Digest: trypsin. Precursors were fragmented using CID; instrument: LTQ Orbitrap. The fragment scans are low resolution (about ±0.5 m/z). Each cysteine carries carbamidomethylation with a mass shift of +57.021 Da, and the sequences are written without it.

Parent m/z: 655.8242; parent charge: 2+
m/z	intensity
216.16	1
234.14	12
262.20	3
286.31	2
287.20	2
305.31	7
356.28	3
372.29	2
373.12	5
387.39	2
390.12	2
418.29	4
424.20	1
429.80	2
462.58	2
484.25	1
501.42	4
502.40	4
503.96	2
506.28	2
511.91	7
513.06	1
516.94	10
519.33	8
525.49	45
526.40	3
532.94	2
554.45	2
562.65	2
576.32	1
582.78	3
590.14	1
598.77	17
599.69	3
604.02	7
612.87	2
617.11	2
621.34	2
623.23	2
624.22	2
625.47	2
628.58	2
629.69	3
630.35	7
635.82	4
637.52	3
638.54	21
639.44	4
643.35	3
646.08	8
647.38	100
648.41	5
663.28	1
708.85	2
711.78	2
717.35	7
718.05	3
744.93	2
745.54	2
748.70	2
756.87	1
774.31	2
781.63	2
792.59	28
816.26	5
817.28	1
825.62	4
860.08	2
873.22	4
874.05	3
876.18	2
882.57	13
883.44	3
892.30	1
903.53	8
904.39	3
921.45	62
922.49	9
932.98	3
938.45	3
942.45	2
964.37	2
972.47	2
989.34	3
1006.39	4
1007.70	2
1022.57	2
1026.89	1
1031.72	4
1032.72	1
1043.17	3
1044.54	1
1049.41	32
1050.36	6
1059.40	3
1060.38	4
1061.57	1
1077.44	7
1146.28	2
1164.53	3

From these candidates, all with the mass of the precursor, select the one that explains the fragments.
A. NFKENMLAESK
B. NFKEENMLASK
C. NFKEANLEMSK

Choose B, NFKEENMLASK.

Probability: 99%
Peak annotations:
- 234.14: y2 or a2
- 262.20: b2
- 305.31: y3
- 418.29: y4
- 501.42: b4-H2O
- 502.40: b4-NH3
- 519.33: b4
- 525.49: y9(2+)
- 598.77: y10(2+)
- 630.35: b5-H2O
- 792.59: y7
- 903.53: y8-H2O
- 921.45: y8
- 922.49: y8 M+1
- 1006.39: b8
- 1049.41: y9
- 1050.36: y9 M+1
- 1077.44: b9
- 1164.53: b10